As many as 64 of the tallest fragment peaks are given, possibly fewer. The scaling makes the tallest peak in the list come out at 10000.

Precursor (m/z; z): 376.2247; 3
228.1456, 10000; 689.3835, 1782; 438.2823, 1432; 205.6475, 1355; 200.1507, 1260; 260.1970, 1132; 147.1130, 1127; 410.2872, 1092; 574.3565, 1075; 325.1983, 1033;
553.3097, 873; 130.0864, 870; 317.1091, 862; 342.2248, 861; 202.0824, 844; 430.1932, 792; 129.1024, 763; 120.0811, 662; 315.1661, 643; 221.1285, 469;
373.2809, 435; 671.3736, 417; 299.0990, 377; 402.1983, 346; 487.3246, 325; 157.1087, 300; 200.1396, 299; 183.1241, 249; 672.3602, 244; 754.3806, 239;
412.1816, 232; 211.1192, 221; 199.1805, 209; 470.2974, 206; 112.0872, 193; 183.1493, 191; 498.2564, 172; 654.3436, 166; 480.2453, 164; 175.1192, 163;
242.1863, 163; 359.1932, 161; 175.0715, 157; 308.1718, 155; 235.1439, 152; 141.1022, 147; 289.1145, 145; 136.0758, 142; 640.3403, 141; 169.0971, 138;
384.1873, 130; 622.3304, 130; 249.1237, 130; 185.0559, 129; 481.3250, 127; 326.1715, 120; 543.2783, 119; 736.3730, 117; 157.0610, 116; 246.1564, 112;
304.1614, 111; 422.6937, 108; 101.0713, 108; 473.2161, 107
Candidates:
* RAPIDSNLLK	near certain, 99%
Mods: none | Molecular formula: C49H87N15O15 | Precursor error: +1.5 ppm | Explained intensity: 79% | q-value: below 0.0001 | Precursor neutral mass: 1125.652 Da | Order taken from the database: R1-A2
Peaks accounted for: 147.11 (y1) | 260.20 (y2) | 373.28 (y3) | 487.32 (y4) | 574.36 (y5) | 689.38 (y6) | 228.15 (b2) | 325.20 (b3) | 438.28 (b4) | 553.31 (b5) | 640.34 (b6) | 754.38 (b7) | 129.10 (y1-H2O) | 130.09 (y1-NH3) | 242.19 (y2-H2O) | 470.30 (y4-NH3) | 671.37 (y6-H2O) | 672.36 (y6-NH3) | 211.12 (b2-NH3) | 308.17 (b3-NH3) | 622.33 (b6-H2O) | 736.37 (b7-H2O) | 200.15 (a2) | 410.29 (a4) | 141.10 (int. AP-CO) | 169.10 (int. AP) | 202.08 (int. SN) | 299.10 (int. DSN-H2O) | 315.17 (int. SNL) | 317.11 (int. DSN) | 326.17 (int. PID) | 430.19 (int. IDSN) | 112.09 (immonium R-NH3)

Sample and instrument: The digesting enzyme was trypsin. Spectra were acquired by HCD fragmentation; the instrument was Q Exactive HF.